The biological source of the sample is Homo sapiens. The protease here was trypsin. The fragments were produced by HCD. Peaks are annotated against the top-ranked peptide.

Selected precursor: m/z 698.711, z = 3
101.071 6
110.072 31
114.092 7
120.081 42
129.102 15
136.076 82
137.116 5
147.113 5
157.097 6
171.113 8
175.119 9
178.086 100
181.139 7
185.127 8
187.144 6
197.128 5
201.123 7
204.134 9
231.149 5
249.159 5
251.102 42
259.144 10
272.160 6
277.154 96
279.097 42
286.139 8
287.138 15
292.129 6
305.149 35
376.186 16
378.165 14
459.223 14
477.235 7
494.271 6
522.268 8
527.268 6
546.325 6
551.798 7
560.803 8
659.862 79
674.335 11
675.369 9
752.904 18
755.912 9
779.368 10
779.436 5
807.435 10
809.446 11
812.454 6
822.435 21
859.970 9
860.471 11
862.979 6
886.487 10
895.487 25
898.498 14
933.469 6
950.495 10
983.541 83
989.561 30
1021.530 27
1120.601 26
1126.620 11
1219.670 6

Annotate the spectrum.
175.119 [y1]; 527.268 [y4]; 674.335 [y5]; 886.487 [y7]; 983.541 [y8]; 1120.601 [y9]; 560.803 [y9^2]; 1219.670 [y10]; 752.904 [y13^2]; 809.446 [y14^2]; 859.970 [y15^2]; 895.487 [y16^2]; 305.149 [b2]; 376.186 [b3]; 477.235 [b4]; 551.798 [y9-H2O^2]; 287.138 [b2-H2O]; 459.223 [b4-H2O]; 178.086 [a1]; 277.154 [a2]; 129.102 [internal-GV-CO]; 157.097 [internal-GV]; 171.113 [internal-VA]; 272.160 [internal-VAT]; 286.139 [internal-GVE]; 110.072 [immonium H]; 120.081 [immonium F]; 136.076 [immonium Y]; 860.471 [y15^2+i]

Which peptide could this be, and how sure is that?
[+42.0106]-YVATLGVEVHPLVFHTNR
Estimated confidence: 0.99

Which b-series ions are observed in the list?
b2, b3 and b4.

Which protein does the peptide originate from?
GTP-binding nuclear protein Ran (RAN, P62826), residues 39 to 56.